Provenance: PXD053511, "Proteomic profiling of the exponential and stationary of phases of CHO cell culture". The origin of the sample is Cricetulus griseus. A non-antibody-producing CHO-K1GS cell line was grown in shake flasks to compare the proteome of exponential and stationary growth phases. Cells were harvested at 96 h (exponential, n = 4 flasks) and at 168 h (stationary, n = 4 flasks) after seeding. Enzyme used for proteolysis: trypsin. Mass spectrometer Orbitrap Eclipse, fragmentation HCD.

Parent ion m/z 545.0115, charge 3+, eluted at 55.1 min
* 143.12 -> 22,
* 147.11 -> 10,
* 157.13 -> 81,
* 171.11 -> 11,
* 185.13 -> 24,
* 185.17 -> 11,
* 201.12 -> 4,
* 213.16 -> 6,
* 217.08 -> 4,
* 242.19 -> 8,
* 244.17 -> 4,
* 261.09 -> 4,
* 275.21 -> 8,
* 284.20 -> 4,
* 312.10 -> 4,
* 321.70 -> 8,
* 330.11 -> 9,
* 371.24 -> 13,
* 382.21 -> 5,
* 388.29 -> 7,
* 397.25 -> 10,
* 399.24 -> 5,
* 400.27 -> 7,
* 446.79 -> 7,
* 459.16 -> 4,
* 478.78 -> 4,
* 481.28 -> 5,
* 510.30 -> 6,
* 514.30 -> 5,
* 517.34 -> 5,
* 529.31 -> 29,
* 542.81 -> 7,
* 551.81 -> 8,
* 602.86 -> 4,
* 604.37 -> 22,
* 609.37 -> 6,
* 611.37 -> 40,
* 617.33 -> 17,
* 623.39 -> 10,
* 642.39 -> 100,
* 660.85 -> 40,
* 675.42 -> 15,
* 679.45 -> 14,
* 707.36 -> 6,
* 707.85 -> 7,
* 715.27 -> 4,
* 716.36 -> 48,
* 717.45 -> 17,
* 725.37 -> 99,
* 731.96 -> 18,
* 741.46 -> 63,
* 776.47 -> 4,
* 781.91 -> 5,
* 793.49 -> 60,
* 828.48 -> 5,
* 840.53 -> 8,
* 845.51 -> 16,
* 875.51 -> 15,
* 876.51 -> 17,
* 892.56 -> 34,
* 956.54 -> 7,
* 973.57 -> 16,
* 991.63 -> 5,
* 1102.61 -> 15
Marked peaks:
- 143.12: a(2)
- 147.11: y(1)
- 171.11: b(2)
- 185.17: internal-VL-CO
- 213.16: internal-VL
- 242.19: internal-LK
- 244.17: y(2)
- 284.20: b(3)
- 321.70: y(5)++
- 371.24: y(6)++
- 382.21: internal-PGLN
- 397.25: b(8)++
- 399.24: internal-LER
- 400.27: y(3)
- 446.79: b(9)++
- 481.28: internal-PGLNV
- 529.31: y(4)
- 602.86: y(11)-NH3++
- 611.37: y(11)++
- 642.39: y(5)
- 675.42: y(12)++
- 679.45: b(7)
- 731.96: y(13)++
- 741.46: y(6)
- 776.47: b(8)-NH3
- 793.49: b(8)
- 840.53: y(7)
- 892.56: b(9)
- 991.63: b(10)
Interpretation: GLLKPGLNVVLERPK (99%)
Formula: C75H133N21O19
Calculated monoisotopic mass: 1632.0087 Da
Precursor error: +2.5 ppm
Share of listed intensity explained: 49%
Bonds covered: 11 of 14
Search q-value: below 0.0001
Organism: Cricetulus griseus
Measured neutral mass: 1632.013 Da
Residues whose order the peaks leave open: G1-L2, P5-L7
Likely interfering peptide: AIESMEQQLSELKK (3+), giving b(2) 185.13, y(2) 275.21, y(3) 388.29, y(4) 517.34, y(5) 604.37, y(6) 717.45, y(7) 845.51, y(8) 973.57, y(9) 1102.61